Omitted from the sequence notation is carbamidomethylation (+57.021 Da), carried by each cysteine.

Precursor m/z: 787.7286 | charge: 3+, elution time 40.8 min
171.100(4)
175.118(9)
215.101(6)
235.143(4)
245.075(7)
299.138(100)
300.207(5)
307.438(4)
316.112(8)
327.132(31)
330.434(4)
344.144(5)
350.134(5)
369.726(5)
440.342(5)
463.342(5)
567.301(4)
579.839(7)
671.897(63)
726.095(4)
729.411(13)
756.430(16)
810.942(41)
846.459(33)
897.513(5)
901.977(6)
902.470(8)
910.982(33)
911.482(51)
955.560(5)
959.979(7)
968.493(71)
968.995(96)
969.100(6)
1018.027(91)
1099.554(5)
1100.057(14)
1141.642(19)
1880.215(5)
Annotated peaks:
175.118: y1 +R
756.430: y7
579.839: y10(2+) +FVR
671.897: y12(2+) +AI
729.411: y13(2+) +D
810.942: y14(2+) +Y
846.459: y15(2+) +A
910.982: y16(2+) +E
968.493: y17(2+) +D
1018.027: y18(2+) +V
1099.554: y19(2+) +Y
327.132: b2 +YY
1141.642: y10-NH3
901.977: y16-H2O(2+)
902.470: y16-NH3(2+)
959.979: y17-NH3(2+)
299.138: a2
215.101: int. VD
245.075: int. DE
316.112: int. DEA
344.144: int. VDE
350.134: int. AYD
911.482: y16(2+) isotope
968.995: y17(2+) isotope
Interpretation: YYVDEAYDAIFVRPVNALSR
Confidence: high
Molecular formula: C109H161N27O32; Theoretical neutral mass: 2360.1801 Da; Mass error: -6.8 ppm; Share of listed intensity explained: 90%; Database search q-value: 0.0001; Taxon: Flavobacterium johnsoniae; Measured neutral mass: 2360.164 Da

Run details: The sample under study is from Flavobacterium johnsoniae UW101. The sample: strain: UW101; material: soluble fraction; extract: SDS-PAGE gel bands, trypsin digest. Digested with trypsin. Instrument = Orbitrap Fusion Lumos.